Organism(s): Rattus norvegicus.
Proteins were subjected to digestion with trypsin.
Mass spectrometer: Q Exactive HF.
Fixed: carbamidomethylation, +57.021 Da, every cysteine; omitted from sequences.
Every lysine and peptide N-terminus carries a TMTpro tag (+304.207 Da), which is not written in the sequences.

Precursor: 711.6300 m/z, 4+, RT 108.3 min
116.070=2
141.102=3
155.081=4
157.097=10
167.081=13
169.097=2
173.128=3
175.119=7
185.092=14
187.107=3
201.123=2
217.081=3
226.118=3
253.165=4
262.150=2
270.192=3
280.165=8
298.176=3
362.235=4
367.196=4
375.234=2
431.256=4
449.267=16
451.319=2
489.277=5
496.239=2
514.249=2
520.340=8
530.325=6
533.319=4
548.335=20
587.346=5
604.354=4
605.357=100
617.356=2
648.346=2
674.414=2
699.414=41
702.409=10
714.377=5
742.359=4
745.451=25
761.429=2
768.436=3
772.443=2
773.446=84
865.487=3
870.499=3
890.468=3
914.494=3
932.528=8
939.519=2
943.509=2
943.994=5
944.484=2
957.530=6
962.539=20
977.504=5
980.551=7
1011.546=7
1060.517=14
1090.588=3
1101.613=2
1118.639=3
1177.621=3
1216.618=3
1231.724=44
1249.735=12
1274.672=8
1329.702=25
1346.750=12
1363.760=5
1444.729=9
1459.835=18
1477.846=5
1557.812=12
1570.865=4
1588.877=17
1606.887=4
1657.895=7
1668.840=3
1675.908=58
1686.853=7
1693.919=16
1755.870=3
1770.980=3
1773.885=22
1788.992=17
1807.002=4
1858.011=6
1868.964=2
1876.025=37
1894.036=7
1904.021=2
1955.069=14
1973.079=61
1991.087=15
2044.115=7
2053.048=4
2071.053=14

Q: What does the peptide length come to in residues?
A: 24 amino acid residues.

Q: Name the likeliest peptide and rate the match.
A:
1) GSVGPAPSLSELDLRPPS[Phospho]PINLSR, 0.99

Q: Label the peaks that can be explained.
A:
b4: 605.357
b6: 773.446
y18-H3PO4: 1973.079
y15-H3PO4: 1675.908
y11-H3PO4: 1231.724
y6: 699.414
y17-H3PO4: 1876.025
y11: 1329.702
a6: 745.451
y15: 1773.885
b3: 548.335
y9-H3PO4: 962.539
y13-H3PO4: 1459.835
y16-H3PO4: 1788.992
y14-H3PO4: 1588.877
b2: 449.267
y18: 2071.053
y9: 1060.517
internal PS: 185.092
internal PS-H2O: 167.081
y13: 1557.812
y12-H3PO4: 1346.750
b5: 702.409
internal VG: 157.097
y12: 1444.729
a3: 520.340
internal PSL-H2O: 280.165
b17-H2O++: 980.551
y1: 175.119
y19-H3PO4: 2044.115
y14: 1686.853
b3-H2O: 530.325
b8: 957.530
y16++: 943.994
b4-H2O: 587.346
y4: 489.277
b2-H2O: 431.256
internal GP: 155.081
y18-H2O: 2053.048
b1: 362.235
y10-H3PO4: 1118.639
internal PA-CO: 141.102
y10: 1216.618
y15-H2O: 1755.870
internal SE: 217.081
y14-H2O: 1668.840
internal PSL: 298.176
y7-H3PO4: 768.436
y8-H3PO4: 865.487
b7: 870.499
internal LR: 270.192
internal GPA: 226.118
internal SV: 187.107
internal SL-CO: 173.128
internal PA: 169.097
a5: 674.414
b8-H2O: 939.519
internal PSLSE: 514.249
y3: 375.234
internal SL: 201.123
y16-H2O: 1868.964
y2: 262.150

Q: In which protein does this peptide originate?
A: Proline-rich transmembrane protein 3 (Prrt3, D3ZWQ0), residues 787 to 810.